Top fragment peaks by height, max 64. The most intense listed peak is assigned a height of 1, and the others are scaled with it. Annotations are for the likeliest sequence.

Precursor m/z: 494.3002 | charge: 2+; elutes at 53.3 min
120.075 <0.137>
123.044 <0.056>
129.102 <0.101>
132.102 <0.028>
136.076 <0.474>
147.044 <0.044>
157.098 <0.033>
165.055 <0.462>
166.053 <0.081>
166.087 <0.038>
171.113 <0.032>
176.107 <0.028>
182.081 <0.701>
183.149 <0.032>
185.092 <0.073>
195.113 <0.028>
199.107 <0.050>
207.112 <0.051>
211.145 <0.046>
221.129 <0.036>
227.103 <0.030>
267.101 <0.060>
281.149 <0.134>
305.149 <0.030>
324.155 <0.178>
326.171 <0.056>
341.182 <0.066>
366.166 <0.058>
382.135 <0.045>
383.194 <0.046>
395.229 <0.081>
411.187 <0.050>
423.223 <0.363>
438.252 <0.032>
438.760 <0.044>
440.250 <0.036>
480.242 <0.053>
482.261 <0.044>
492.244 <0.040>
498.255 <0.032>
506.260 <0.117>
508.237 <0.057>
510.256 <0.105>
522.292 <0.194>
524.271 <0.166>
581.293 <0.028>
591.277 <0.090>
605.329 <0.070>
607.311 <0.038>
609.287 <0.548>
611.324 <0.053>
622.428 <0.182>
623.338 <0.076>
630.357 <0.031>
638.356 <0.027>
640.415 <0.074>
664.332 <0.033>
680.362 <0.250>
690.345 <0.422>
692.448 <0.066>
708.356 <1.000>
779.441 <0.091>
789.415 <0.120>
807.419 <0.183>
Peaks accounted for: {"182.081": "y1+ +Y", "366.166": "y3+ +PS", "622.428": "b6+", "136.076": "imm. Y"}
Putative peptide: KPLLGLPSY, 85%
Chemical formula: C48H78N10O12
Precursor error: +5.8 ppm
Intensity explained: 18%
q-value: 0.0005
Source protein: Dynamin-binding protein (DNMBP, Q6XZF7)
Position in protein: 1261-1269
Taxon: Homo sapiens
Neutral mass: 986.586 Da
Probably mixed in: TPSPPEVVY/2 at m/z 494.76, with b2+ 199.107, y2+ 281.149, b4+ 383.194, b5+ 480.242, b6+ 609.287, b7+ 708.356, b8+ 807.419

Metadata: Sample from Homo sapiens. Recorded for this sample: strain: C1R.B*35:01; material: B-lymphoblastoid cells; genotype: transfected with HLA-B*35:01; treatment: uninfected; extract: HLA class I peptides immunopurified with W6/32 antibody; fraction: pool 4. The peptides were not produced by a protease digestion step. What were the spectra measured on? Q Exactive.